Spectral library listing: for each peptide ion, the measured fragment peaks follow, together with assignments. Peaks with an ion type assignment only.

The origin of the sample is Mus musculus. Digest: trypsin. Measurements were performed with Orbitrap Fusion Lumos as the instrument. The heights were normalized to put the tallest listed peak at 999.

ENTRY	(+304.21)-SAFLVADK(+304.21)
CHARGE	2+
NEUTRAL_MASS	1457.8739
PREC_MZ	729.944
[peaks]
m=120.080;h=197 [immonium F]
m=219.112;h=40 [int AF]
m=233.164;h=89 [int FL-CO]
m=261.159;h=56 [int FL]
m=305.214;h=445 [intact tag]
m=332.197;h=49 [int AFL]
m=364.250;h=83 [a1]
m=392.245;h=497 [b1]
m=435.288;h=118 [a2]
m=445.272;h=89 [b2-H2O]
m=451.319;h=756 [y1]
m=463.283;h=467 [b2]
m=566.345;h=242 [y2]
m=582.356;h=284 [a3]
m=610.350;h=999 [b3]
m=637.382;h=479 [y3]
m=695.439;h=197 [a4]
m=723.434;h=972 [b4]
m=736.451;h=288 [y4]
m=794.507;h=76 [a5]
m=822.502;h=481 [b5]
m=849.535;h=156 [y5]
m=893.537;h=119 [b6]
m=996.602;h=55 [y6]
m=1008.565;h=270 [b7]
m=1067.639;h=85 [y7]
END
Posterior probability: 99%